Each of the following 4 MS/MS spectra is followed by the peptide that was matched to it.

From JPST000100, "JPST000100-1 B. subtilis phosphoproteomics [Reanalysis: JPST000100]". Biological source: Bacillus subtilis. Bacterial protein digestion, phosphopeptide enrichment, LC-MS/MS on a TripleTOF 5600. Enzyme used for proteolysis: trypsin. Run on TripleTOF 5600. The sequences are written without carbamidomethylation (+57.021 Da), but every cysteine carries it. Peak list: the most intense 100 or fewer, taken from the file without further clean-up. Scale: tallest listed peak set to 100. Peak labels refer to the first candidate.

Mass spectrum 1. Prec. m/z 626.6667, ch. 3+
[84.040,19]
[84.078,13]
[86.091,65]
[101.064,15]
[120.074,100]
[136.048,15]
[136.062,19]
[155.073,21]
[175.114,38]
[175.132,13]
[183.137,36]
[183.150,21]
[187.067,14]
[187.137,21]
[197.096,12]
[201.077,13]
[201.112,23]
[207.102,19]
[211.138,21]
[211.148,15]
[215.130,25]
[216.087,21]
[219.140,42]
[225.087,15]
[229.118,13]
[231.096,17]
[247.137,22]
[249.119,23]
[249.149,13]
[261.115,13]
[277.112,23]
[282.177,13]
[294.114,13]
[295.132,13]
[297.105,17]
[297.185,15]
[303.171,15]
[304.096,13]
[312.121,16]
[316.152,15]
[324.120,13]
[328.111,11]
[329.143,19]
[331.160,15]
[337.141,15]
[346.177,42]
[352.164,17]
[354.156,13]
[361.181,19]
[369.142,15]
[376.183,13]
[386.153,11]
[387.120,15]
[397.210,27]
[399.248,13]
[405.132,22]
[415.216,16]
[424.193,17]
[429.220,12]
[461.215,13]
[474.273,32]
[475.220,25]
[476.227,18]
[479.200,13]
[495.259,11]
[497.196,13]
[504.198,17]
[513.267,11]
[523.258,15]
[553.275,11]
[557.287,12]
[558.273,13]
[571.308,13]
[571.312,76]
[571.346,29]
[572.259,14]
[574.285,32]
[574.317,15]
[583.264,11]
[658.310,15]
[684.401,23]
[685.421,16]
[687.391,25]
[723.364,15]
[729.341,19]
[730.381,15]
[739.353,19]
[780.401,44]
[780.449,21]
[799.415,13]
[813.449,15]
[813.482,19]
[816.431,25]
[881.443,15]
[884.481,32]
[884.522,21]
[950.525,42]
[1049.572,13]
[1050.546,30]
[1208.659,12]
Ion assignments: y3 (361.181); b3 (376.183); y4 (474.273); a4 (495.259); b4 (523.258); y5 (571.312); y6 (684.401); y7 (813.449); y15^2+ (816.431); y8 (884.481); y12 (1208.659)
Best match: FVEFFGPGIAELPLADR
Confidence: 90%
Chemical formula: C90H132N20O24
Mass error: +3.2 ppm
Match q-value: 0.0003
Protein: Aconitate hydratase A (citB, P09339)

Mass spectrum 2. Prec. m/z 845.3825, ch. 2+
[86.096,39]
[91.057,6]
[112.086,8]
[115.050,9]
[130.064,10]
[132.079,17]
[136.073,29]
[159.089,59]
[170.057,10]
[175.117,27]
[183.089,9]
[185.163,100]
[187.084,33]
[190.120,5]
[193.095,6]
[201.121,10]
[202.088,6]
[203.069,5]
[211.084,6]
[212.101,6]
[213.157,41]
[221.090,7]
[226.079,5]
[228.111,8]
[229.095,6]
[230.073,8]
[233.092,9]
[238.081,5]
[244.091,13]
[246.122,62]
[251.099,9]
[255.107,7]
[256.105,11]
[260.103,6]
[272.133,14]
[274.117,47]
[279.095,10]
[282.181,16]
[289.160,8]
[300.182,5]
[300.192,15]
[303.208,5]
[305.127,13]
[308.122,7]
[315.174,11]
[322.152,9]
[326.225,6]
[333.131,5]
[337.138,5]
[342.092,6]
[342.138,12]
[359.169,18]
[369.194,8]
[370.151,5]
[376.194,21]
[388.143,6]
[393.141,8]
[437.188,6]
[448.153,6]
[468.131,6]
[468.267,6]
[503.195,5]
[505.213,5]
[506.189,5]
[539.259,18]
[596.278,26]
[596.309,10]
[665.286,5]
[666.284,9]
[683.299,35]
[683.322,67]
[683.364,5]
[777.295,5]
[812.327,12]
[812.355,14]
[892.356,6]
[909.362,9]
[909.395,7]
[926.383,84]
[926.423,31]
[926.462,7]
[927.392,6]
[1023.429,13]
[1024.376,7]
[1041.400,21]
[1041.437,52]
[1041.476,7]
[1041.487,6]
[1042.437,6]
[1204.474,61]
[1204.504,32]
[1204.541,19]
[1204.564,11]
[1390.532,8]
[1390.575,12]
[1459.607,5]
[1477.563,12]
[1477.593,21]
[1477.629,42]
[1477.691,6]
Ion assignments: immonium L/I (86.096); immonium R-NH3 (112.086); immonium W (159.089); y1 (175.117); a2 (185.163); int. GY-CO (193.095); int. IS (201.121); b2 (213.157); int. GY (221.090); int. NE (244.091); int. SW-CO (246.122); y2-NH3 (272.133); int. SW (274.117); int. YD (279.095); b3-H2O (282.181); y2 (289.160); b3 (300.192); int. SGY (308.122); y3-NH3 (359.169); y3 (376.194); int. NESG (388.143); int. YDN (393.141); b4-H2O (468.267); y4 (539.259); y5 (596.278); y6-NH3 (666.284); y6 (683.322); y7 (812.355); y8-NH3 (909.362); y8 (926.383); y8 13C (927.392); y9-H2O (1023.429); y9-NH3 (1024.376); y9 (1041.437); y9 13C (1042.437); y10 (1204.474); y11 (1390.575); y12-H2O (1459.607); y12 (1477.593)
Best match: VISWYDNESGYSNR
Confidence: 99%
Chemical formula: C74H104N20O26
Mass error: +4.4 ppm
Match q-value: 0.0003
Protein: Glyceraldehyde-3-phosphate dehydrogenase 1 (gapA, P09124)

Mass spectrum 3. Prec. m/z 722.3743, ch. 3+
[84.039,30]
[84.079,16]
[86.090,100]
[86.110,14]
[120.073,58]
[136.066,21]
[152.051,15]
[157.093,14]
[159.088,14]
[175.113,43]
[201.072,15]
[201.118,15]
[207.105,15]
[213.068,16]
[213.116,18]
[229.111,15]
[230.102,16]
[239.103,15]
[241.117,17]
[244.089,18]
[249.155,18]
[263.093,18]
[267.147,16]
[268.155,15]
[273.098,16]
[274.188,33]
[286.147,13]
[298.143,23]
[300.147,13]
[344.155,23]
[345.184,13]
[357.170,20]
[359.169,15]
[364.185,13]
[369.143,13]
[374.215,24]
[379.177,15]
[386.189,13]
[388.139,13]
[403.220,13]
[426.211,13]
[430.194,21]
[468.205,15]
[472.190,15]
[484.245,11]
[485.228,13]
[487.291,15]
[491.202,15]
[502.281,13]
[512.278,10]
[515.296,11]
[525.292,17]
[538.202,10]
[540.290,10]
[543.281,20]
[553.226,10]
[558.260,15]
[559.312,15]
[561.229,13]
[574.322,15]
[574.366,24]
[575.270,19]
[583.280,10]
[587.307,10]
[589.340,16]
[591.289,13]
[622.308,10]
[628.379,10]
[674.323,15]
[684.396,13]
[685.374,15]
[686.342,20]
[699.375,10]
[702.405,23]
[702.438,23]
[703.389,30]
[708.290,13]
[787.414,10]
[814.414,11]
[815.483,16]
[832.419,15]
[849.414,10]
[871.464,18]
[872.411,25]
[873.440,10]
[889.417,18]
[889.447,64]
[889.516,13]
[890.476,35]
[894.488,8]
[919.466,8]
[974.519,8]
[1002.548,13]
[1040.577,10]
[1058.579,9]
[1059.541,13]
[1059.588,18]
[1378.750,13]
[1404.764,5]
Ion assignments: b2-H2O (201.072); y2 (274.188); b5-H2O (472.190); b6 (561.229); y5 (589.340); b7 (674.323); y6-H2O (685.374); y6-NH3 (686.342); y6 (703.389); b8 (787.414); y7-H2O (814.414); y7 (832.419); y8-NH3 (872.411); y8 (889.447); y10 (1059.541)
Best match: MSGVDAIIFTAGIGENSVEVR
Confidence: 90%
Chemical formula: C93H153N25O32S
Mass error: +8.1 ppm
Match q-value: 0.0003
Protein: Acetate kinase (ackA, P37877)

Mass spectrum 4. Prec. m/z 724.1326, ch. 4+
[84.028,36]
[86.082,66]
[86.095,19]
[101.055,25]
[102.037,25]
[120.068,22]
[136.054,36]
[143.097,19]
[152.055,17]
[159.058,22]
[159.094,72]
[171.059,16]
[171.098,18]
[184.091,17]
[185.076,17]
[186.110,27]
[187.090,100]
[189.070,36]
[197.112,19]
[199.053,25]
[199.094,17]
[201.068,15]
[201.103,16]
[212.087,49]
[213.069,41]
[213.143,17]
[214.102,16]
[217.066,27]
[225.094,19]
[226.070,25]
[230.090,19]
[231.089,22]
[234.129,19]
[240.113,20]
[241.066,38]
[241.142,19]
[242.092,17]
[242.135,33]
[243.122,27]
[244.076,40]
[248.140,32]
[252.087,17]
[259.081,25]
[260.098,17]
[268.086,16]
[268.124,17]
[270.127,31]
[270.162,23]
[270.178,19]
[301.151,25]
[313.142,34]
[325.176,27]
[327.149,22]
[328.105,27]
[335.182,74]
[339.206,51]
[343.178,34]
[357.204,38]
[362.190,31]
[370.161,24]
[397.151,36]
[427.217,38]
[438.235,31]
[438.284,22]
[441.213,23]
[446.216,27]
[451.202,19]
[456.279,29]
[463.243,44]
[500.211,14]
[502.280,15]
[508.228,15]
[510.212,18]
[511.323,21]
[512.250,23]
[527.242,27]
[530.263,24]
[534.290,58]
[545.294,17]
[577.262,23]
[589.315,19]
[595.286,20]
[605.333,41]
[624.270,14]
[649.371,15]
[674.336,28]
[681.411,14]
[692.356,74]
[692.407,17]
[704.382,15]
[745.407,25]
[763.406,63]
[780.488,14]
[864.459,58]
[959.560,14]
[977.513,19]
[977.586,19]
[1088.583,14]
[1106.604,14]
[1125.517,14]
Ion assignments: immonium L/I (86.095); y3-H2O^2+ (159.094); int. AQT (301.151); b4-H2O (339.206); y4-NH3 (446.216); b5 (456.279); y4 (463.243); y5 (534.290); y6 (605.333); y7-H2O (674.336); y7 (692.356); y8 (763.406); y9 (864.459); y10 (977.513)
Best match: SVIGVIQTSVENVASSSEELTASAAQTSK
Confidence: 90%
Chemical formula: C120H205N33O49
Mass error: +15.5 ppm
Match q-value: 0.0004
Protein: Methyl-accepting chemotaxis protein TlpB (tlpB, P39217)